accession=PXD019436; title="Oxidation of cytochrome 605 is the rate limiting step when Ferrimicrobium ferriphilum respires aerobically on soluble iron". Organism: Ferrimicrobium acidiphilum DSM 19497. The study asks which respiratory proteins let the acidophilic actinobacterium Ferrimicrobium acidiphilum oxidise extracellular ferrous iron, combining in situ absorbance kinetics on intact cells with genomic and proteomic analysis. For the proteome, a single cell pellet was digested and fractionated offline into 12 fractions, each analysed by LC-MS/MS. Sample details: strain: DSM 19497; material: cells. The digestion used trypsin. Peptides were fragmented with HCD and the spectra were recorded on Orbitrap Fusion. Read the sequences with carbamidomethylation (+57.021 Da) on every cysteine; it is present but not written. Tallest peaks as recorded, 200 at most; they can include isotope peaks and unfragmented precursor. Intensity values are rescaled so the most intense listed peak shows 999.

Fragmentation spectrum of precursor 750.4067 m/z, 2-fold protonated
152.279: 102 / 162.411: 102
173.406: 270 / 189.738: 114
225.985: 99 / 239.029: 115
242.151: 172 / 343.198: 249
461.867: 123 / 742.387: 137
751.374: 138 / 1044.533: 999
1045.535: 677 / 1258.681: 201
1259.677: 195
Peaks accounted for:
m/z 242.151: b2
m/z 343.198: b3
m/z 1044.533: y9
m/z 1045.535: y9 isotope
m/z 1258.681: y11
m/z 1259.677: y11 isotope
Call: LQTLPELVSENTR, good, 90%
Calculated mass: 1498.7991 Da | Precursor mass error: -0.2 ppm | Share of listed intensity explained: 67% | Bond coverage: 3 of 12 | Protein: Chromosome partition protein Smc (smc2, A0A0D8FWG2) | Location: 33-45 | Stretches of unproven order: L1-Q2, P5-R13